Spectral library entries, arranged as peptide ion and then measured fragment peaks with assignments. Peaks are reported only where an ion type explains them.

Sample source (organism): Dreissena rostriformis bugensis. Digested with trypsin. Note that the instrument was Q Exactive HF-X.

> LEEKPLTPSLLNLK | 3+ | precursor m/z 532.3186
```text
m/z:129.102 | int:999 | label:y1-H2O
m/z:130.087 | int:150 | label:y1-NH3
m/z:147.113 | int:341 | label:y1
m/z:215.139 | int:717 | label:a2
m/z:243.134 | int:433 | label:b2
m/z:260.196 | int:170 | label:y2
m/z:280.165 | int:139 | label:int PSL-H2O
m/z:298.176 | int:142 | label:int PSL
m/z:312.192 | int:276 | label:int PLT
m/z:374.239 | int:294 | label:y3
m/z:392.749 | int:450 | label:y7++
m/z:440.289 | int:143 | label:int KPLT
m/z:487.324 | int:293 | label:y4
m/z:600.408 | int:270 | label:y5
m/z:687.439 | int:617 | label:y6
m/z:784.490 | int:790 | label:y7
m/z:1095.676 | int:179 | label:y10
```
Probability: 99%

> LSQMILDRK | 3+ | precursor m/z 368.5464
```text
m/z:101.071 | int:215 | label:Imm-Q
m/z:104.053 | int:317 | label:Imm-M
m/z:129.102 | int:719 | label:y1-H2O
m/z:130.087 | int:269 | label:y1-NH3
m/z:147.113 | int:464 | label:y1
m/z:173.129 | int:490 | label:a2
m/z:201.123 | int:227 | label:b2
m/z:303.213 | int:367 | label:y2
m/z:418.242 | int:333 | label:y3
m/z:531.325 | int:999 | label:y4
m/z:644.410 | int:561 | label:y5
m/z:775.449 | int:904 | label:y6
```
Probability: 99%

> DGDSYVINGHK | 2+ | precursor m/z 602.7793
```text
m/z:129.102 | int:661 | label:y1-H2O
m/z:130.086 | int:999 | label:y1-NH3
m/z:136.076 | int:370 | label:Imm-Y
m/z:147.113 | int:531 | label:y1
m/z:173.055 | int:401 | label:b2
m/z:288.083 | int:370 | label:b3
m/z:455.236 | int:400 | label:y4
m/z:568.322 | int:766 | label:y5
m/z:667.388 | int:677 | label:y6
```
Probability: 90%